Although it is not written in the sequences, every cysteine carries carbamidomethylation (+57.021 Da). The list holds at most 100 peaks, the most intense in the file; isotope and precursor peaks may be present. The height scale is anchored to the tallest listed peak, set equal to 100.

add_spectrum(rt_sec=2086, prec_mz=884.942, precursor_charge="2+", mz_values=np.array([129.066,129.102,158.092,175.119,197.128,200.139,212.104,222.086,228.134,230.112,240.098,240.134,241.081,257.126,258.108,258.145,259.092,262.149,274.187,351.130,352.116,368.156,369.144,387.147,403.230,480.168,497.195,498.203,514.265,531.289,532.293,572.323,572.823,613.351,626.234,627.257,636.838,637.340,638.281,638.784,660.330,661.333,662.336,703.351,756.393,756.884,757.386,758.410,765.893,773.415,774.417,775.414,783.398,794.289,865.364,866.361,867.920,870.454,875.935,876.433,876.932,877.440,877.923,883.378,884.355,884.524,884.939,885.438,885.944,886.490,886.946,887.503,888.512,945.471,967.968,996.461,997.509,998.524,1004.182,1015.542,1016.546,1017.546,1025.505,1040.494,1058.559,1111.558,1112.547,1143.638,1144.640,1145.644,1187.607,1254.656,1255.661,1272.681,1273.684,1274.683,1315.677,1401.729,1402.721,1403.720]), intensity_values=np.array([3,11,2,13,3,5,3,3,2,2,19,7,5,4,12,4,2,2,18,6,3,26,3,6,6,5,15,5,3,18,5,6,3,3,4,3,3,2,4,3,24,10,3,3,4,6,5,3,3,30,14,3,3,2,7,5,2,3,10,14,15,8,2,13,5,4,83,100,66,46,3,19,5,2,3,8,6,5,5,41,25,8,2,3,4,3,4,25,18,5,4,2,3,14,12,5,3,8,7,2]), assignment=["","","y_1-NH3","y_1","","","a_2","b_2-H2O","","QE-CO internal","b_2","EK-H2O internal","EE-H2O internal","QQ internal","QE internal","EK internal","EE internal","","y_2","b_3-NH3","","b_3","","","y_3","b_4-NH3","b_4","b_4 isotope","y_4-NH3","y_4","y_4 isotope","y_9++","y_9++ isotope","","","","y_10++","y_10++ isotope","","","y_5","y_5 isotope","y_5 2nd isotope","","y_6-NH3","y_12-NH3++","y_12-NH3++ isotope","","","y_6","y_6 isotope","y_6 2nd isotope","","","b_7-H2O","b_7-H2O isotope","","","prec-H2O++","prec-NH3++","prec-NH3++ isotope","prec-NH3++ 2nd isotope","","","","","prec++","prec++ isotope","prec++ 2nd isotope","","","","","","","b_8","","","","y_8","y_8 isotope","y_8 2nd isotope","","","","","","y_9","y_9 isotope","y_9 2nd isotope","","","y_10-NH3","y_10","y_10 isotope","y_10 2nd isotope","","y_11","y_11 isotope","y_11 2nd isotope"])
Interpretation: [Gln->pyro-Glu]-QQQEEKELLEQEVR (99%)
Modifications: cyclisation to pyroglutamate on the N-terminus | Chemical formula: C74H121N21O29 | Calculated monoisotopic mass: 1767.8639 Da | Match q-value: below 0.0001 | Residues whose order the peaks leave open: Q1-Q2, E7-L8

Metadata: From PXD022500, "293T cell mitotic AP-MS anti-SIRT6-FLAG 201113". Species sampled: Homo sapiens. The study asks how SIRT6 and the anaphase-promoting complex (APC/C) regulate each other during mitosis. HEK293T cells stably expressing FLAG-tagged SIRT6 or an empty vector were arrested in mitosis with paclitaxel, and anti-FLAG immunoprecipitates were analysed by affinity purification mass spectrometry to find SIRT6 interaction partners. Experimental condition: strain: HEK293T; material: cells; treatment: paclitaxel (mitotic arrest); time: mitosis; medium: DMEM with 10% fetal bovine serum; extract: anti-FLAG immunoprecipitation, in-gel digest. The proteins underwent trypsin digestion. Fragmentation: HCD; instrument: Q Exactive HF.